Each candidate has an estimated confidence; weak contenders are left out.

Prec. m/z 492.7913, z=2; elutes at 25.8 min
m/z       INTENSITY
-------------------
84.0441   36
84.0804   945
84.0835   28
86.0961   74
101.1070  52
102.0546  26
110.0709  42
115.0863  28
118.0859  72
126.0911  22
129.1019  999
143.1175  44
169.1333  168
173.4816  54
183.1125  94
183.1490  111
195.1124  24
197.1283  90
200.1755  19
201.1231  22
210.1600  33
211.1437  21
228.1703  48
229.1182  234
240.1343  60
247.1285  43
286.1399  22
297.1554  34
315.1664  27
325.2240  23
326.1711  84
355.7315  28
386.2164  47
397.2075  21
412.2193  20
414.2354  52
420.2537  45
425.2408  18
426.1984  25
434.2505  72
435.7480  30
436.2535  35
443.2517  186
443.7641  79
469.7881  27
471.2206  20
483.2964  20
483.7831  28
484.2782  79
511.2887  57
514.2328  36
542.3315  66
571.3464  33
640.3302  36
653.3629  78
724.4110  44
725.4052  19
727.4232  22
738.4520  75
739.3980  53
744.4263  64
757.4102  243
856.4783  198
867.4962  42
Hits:
#1 KVGEKPVEV (almost certain, 99%)
Theoretical neutral mass: 983.5651 Da
Mass error: +2.9 ppm
Intensity explained: 53%
Backbone bonds with an ion: 6 of 8
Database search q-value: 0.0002
From protein: Immunoglobulin superfamily member 3 (IGSF3, O75054)
Species: Homo sapiens
Observed mass: 983.568 Da
Fragment annotation:
m/z 84.0804: imm. K-NH3
m/z 757.4102: y7
m/z 229.1182: y2-H2O
m/z 856.4783: y8
m/z 443.2517: y4
m/z 326.1711: internal-PVE
m/z 484.2782: precursor-NH3++
m/z 738.4520: b7
m/z 118.0859: y1
m/z 434.2505: b8++
m/z 542.3315: b5
m/z 739.3980: y7-H2O
m/z 414.2354: b4
m/z 101.1070: a1
m/z 228.1703: b2
m/z 247.1285: y2
m/z 867.4962: b8
m/z 84.0441: imm. E-H2O
m/z 297.1554: internal-GEK-H2O
m/z 571.3464: y5
m/z 210.1600: b2-H2O
m/z 483.7831: precursor-H2O++
m/z 315.1664: internal-GEK
m/z 102.0546: imm. E
m/z 325.2240: internal-KPV
m/z 286.1399: internal-VGE
m/z 211.1437: b2-NH3
m/z 397.2075: b4-NH3
m/z 412.2193: internal-GEKP
m/z 200.1755: a2
m/z 425.2408: y4-H2O

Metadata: The sample analysed here came from Homo sapiens. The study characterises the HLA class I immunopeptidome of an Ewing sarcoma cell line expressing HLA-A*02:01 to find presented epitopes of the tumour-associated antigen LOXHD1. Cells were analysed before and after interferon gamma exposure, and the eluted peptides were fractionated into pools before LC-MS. The sample: run type: fraction series; strain: SK-N-MC expressing HLA-A*02:01; material: cells; health: Ewing sarcoma; treatment: interferon gamma; dose: 100 IU/mL; time: 24 h; extract: HLA class I peptides (bb7.2 immunoprecipitation); fraction: 1. Digestion protocol: none (no protease). The instrument was Orbitrap Fusion, and the fragmentation method was HCD.